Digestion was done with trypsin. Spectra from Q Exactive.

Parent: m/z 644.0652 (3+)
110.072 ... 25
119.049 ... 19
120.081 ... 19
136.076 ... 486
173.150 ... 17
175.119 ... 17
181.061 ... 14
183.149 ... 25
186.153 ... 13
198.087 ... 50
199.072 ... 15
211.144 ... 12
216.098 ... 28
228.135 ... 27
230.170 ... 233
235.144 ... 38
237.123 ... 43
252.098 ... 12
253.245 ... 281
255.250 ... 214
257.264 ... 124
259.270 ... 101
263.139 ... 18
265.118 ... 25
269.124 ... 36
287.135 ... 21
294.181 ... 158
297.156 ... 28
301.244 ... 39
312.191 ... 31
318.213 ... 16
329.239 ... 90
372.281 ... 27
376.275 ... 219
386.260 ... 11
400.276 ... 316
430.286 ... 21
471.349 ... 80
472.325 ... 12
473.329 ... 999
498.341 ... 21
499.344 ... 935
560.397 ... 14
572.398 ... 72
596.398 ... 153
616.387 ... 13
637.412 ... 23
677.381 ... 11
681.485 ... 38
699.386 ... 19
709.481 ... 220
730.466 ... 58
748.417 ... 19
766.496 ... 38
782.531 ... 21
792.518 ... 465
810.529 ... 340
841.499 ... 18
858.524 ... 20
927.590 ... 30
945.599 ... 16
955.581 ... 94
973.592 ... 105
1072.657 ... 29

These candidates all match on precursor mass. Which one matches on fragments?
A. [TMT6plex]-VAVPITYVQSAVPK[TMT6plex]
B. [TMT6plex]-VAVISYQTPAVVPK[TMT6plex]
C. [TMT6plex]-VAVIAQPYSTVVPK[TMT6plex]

[TMT6plex]-VAVPITYVQSAVPK[TMT6plex] (A).

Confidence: high
Fragment matches:
376.275: y1+
473.329: y2+
572.398: y3+
730.466: y5+
858.524: y6+
329.239: b1+
400.276: b2+
499.344: b3+
596.398: b4+
709.481: b5+
810.529: b6+
973.592: b7+
1072.657: b8+
841.499: y6-NH3+
792.518: b6-H2O+
955.581: b7-H2O+
301.244: a1+
372.281: a2+
471.349: a3+
681.485: a5+
782.531: a6+
945.599: a7+
183.149: internal PI-CO
198.087: internal QS-H2O
211.144: internal PI
216.098: internal QS
228.135: internal VQ
235.144: internal YV-CO
237.123: internal TY-CO
263.139: internal YV
265.118: internal TY
269.124: internal QSA-H2O
287.135: internal QSA
294.181: internal PIT-H2O
312.191: internal PIT
136.076: imm. Y
230.170: whole tag